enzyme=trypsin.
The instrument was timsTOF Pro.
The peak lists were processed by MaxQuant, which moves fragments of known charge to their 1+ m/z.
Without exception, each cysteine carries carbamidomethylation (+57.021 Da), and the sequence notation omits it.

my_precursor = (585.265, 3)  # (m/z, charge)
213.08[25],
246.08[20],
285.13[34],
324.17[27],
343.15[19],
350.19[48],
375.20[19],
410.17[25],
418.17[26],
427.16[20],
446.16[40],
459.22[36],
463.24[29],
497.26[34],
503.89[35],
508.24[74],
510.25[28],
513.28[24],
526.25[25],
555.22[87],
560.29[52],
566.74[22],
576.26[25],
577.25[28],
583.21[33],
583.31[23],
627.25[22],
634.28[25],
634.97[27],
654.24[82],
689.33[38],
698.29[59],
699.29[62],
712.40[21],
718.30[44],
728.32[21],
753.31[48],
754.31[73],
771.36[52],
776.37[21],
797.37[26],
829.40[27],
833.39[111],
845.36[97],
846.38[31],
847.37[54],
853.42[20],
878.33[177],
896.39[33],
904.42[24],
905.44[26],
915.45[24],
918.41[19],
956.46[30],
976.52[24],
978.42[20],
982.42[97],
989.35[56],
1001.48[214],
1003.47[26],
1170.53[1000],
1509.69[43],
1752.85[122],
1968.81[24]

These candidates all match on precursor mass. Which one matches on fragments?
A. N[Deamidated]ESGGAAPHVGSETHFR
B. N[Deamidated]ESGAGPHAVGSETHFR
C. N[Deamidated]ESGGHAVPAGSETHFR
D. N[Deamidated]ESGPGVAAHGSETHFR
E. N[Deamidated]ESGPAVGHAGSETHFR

C. b and y ions matched in the spectrum: 7 for A, 6 for B, 12 for C, 6 for D and 7 for E.

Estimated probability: 95%
Marked peaks:
  1001.48 y9
  833.39 y7
  654.24 b7
  560.29 y4
  753.31 b8
  1509.69 y15
  446.16 b5
  689.33 y5
  583.21 b6
  904.42 y8
  776.37 y6
  978.42 b11